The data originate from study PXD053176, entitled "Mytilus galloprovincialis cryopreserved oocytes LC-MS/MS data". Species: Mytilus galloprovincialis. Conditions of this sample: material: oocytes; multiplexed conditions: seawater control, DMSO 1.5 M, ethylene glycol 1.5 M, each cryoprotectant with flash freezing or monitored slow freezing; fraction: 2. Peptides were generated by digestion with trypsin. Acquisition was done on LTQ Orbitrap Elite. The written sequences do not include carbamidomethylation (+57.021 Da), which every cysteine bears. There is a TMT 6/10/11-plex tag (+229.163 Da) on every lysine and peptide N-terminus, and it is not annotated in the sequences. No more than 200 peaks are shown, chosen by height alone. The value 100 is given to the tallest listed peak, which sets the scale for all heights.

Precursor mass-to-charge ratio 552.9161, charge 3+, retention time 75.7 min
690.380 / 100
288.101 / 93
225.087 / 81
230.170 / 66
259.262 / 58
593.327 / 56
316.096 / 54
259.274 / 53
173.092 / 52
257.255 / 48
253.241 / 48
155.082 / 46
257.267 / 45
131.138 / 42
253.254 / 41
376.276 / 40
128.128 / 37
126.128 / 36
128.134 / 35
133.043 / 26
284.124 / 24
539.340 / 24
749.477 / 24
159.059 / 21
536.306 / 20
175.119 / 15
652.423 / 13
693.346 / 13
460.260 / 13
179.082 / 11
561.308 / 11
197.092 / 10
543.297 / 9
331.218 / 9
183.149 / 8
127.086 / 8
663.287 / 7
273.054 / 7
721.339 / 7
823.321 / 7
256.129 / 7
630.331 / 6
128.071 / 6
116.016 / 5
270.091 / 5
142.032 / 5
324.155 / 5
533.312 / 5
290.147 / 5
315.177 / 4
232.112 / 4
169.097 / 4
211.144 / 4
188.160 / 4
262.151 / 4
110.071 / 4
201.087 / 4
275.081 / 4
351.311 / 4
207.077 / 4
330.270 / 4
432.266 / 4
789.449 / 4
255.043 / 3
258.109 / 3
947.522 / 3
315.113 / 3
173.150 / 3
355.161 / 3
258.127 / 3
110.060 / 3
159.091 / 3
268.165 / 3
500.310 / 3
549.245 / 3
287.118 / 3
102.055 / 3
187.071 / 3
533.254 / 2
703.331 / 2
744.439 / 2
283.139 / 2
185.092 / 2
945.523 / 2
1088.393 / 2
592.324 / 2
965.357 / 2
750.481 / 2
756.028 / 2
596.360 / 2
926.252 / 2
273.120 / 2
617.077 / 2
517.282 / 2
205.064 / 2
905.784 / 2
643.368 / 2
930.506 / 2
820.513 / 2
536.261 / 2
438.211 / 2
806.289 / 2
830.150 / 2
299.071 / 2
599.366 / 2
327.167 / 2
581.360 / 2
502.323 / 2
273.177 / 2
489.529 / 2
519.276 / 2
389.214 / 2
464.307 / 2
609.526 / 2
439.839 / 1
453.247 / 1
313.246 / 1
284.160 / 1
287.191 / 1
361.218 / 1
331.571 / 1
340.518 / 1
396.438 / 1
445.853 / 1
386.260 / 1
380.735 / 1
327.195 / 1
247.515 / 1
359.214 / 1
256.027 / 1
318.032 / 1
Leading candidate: TETCLCNCVDR (90%)
Modifications: only the fixed ones
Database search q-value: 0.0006
Source protein: Mitochondrial import inner membrane translocase subunit (MGAL_10B077171, A0A8B6G0I9)
Protein positions: 75-85
Organism: Mytilus galloprovincialis
Marked peaks: y1 (175.12), y2 (290.15), y3 (389.21), y4 (549.25), y5 (663.29), y6 (823.32), b1 (331.22), b2 (460.26), b3 (561.31), b4 (721.34), y2-NH3 (273.12), y6-NH3 (806.29), b3-H2O (543.30), b4-H2O (703.33), a2 (432.27), a3 (533.31), a4 (693.35), immonium E (102.06), immonium C(cam) (133.04), intact tag (230.17), reporter ion (126.13), reporter ion (128.13), reporter ion (128.13), reporter ion (131.14)